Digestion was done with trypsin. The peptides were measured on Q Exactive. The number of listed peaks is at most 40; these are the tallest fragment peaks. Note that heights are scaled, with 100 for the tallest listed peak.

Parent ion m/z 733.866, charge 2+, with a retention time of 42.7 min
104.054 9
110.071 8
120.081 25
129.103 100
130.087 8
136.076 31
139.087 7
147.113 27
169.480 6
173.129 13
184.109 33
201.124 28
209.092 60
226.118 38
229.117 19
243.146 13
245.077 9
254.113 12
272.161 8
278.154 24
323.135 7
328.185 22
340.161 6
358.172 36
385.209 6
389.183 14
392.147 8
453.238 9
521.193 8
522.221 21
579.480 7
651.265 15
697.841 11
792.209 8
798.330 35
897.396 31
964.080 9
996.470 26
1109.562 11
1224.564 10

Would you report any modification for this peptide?
No, there is none to report.

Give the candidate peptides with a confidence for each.
- NKDLVVFEDEMK [0.99]

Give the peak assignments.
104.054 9 immonium M
110.071 8 unassigned
120.081 25 immonium F
129.103 100 y1-H2O
130.087 8 y1-NH3
136.076 31 unassigned
139.087 7 unassigned
147.113 27 y1
169.480 6 unassigned
173.129 13 unassigned
184.109 33 unassigned
201.124 28 DL-CO internal
209.092 60 unassigned
226.118 38 b2-NH3
229.117 19 DL internal
243.146 13 b2
245.077 9 ED internal
254.113 12 unassigned
272.161 8 unassigned
278.154 24 y2
323.135 7 unassigned
328.185 22 DLV internal
340.161 6 b3-H2O
358.172 36 b3
385.209 6 unassigned
389.183 14 y3-H2O
392.147 8 FED internal
453.238 9 b4-H2O
521.193 8 unassigned
522.221 21 y4
579.480 7 unassigned
651.265 15 y5
697.841 11 unassigned
792.209 8 unassigned
798.330 35 y6
897.396 31 y7
964.080 9 unassigned
996.470 26 y8
1109.562 11 y9
1224.564 10 y10